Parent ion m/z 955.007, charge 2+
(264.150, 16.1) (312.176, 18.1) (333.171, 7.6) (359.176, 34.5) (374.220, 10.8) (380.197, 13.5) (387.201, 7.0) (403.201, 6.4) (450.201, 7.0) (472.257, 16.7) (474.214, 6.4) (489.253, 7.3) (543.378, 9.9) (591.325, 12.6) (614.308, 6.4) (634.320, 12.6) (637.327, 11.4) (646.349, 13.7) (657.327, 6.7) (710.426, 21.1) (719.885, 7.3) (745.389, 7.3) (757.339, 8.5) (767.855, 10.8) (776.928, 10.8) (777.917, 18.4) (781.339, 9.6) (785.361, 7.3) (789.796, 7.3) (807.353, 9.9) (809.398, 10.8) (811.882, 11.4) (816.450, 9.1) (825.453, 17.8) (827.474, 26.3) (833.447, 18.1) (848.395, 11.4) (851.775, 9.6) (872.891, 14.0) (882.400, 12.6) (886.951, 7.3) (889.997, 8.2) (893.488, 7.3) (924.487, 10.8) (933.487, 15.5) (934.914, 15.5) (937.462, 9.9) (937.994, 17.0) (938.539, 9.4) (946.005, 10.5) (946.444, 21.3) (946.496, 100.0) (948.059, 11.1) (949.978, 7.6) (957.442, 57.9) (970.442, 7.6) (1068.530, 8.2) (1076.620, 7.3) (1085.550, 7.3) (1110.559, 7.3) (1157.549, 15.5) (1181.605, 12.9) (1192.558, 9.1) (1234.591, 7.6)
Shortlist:
- MINLFNTHIDTLAIHR [0.90]
PTMs: none
Theoretical neutral mass: 1908.0040 Da
Explained intensity: 26%
Bonds covered: 6 of 15
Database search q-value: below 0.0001
Neutral mass: 1907.999 Da
Order not shown by the fragments: M1-N3, F5-H8, T11-I14, H15-R16
Annotation: {"312.176": "y2", "359.176": "b3", "472.257": "b4", "710.426": "y6", "825.453": "y7", "938.539": "y8", "946.005": "precursor-H2O^2+", "946.496": "precursor-NH3^2+"}

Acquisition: Taxon: Flavobacterium sp. F52. Recorded for this sample: strain: DSM2064 (UW101); material: whole cells; medium: minimal A medium with xyloglucan. Protease used: trypsin. Which instrument? Orbitrap Fusion.